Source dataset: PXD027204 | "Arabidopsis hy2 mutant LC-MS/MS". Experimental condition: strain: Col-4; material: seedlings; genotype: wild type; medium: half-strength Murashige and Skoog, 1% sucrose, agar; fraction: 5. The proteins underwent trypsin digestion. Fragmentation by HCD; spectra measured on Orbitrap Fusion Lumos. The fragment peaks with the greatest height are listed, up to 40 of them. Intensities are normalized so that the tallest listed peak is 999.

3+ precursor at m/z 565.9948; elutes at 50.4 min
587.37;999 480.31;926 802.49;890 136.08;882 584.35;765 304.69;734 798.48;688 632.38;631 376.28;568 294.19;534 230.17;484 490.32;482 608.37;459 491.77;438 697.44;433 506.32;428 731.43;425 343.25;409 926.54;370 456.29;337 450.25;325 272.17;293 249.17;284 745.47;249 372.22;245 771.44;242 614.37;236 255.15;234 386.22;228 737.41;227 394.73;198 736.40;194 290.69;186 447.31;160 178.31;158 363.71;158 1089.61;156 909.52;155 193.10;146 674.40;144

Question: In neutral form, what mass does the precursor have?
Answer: It comes to 1694.963 Da, via (m/z − 1.00728) × 3.

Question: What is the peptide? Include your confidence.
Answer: (tmt)-VTTTIGYGSPNK(tmt) (0.99)

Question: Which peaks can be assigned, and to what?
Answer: 136.08 (Y immonium); 230.17 (tag ion); 294.19 (y3^2); 376.28 (y1); 490.32 (y2); 587.37 (y3); 614.37 (b4-18); 632.38 (b4); 674.40 (y4); 731.43 (y5); 745.47 (b5); 802.49 (b6)

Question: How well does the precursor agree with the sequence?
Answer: We calculate m/z 565.9942, so the error is +1.0 ppm.